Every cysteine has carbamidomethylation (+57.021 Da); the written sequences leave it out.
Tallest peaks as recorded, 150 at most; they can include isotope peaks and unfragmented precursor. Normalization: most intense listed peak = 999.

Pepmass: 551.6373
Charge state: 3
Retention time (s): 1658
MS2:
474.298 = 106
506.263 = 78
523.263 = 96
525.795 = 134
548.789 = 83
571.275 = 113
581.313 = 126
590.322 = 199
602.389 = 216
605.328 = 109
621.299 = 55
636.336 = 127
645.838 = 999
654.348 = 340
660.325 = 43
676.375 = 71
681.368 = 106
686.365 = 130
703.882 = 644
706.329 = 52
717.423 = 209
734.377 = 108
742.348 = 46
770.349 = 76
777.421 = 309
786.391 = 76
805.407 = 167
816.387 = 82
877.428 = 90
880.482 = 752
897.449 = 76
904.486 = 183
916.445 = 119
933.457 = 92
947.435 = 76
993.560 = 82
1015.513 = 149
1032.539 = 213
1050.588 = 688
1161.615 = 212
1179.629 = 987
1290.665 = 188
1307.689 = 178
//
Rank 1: VFVQEGIYDKVVEK
Estimated probability: 0.99
Alternatives: none found
Mods: none | Monoisotopic mass: 1651.8821 Da | Precursor mass error: +4.8 ppm | Share of listed intensity explained: 72% | Cleavages seen: 10 of 13 | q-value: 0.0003 | Order not shown by the fragments: V11-K14
Fragment assignments: y4 = 474.298, int(YDKV) = 506.263, y9++ = 525.795, y10-H2O++ = 581.313, y10++ = 590.322, y5 = 602.389, y11-NH3++ = 645.838, y11++ = 654.348, y12++ = 703.882, y6 = 717.423, y13++ = 777.421, y7 = 880.482, y8 = 993.560, y9 = 1050.588, b10-H2O = 1161.615, y10 = 1179.629, y11-NH3 = 1290.665, y11 = 1307.689

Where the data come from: Sample from Arabidopsis thaliana. Strep-Tactin XT affinity purification, SDS-PAGE, 6 gel slices per lane, in-gel trypsin digestion, nanoLC C18 100 min gradient, Q Exactive data-dependent MS/MS. Sample details: material: rosette leaf, StrepTactin affinity eluate. The digest was prepared with trypsin. Run on Q Exactive.